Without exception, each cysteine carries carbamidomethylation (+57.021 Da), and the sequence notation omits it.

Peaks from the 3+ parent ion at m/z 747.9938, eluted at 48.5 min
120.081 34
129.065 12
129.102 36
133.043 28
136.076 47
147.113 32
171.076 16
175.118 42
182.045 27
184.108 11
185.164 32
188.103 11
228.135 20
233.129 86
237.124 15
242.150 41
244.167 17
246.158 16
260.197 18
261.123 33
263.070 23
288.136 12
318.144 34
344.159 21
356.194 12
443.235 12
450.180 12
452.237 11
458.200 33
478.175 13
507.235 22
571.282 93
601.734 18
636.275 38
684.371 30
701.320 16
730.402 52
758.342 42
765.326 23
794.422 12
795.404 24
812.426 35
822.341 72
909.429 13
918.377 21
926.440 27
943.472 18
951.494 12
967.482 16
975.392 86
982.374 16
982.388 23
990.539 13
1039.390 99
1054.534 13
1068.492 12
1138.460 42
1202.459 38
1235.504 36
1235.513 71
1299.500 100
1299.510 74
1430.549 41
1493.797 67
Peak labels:
ion	m/z
y(1)	175.118
y(2)	246.158
y(4)	507.235
y(5)	636.275
y(6)	765.326
y(7)	822.341
y(8)	982.374
y(9)	1039.390
y(10)	1202.459
y(10)++	601.734
y(11)	1299.510
y(12)	1430.549
b(3)	344.159
b(4)	458.200
b(5)	571.282
b(6)	684.371
b(7)	812.426
b(8)	943.472
y(4)-CH4SO	443.235
y(6)-CH4SO	701.320
y(7)-CH4SO	758.342
y(8)-CH4SO	918.377
y(9)-CH4SO	975.392
y(10)-CH4SO	1138.460
y(11)-CH4SO	1235.513
b(7)-H2O	794.422
b(7)-NH3	795.404
b(8)-NH3	926.440
a(2)	188.103
int NL	228.135
int PY-CO	233.129
int LQ	242.150
int PY	261.123
int PYG	318.144
int QNL	356.194
int PYGC	478.175
Imm-C(cam)	133.043
Imm-Y	136.076
Plausible peptides:
1) NTQNLLQMPYGCGEQ(deam)NM(ox)AR: 90%
2) NTQNLLQMPYGCGEQN(deam)M(ox)AR: 10%
Modifications: deamidation on Q15 and oxidation on M17; Formula: C90H144N28O33S3; Precursor error: -0.8 ppm; Cleavages seen: 15 of 18; Organism: Bos taurus; Stretches of unproven order: N1-Q3, N16-M17

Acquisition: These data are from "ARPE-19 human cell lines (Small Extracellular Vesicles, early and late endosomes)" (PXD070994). Sample: Homo sapiens. Peptides were generated by digestion with trypsin. For these measurements the instrument was Q Exactive HF.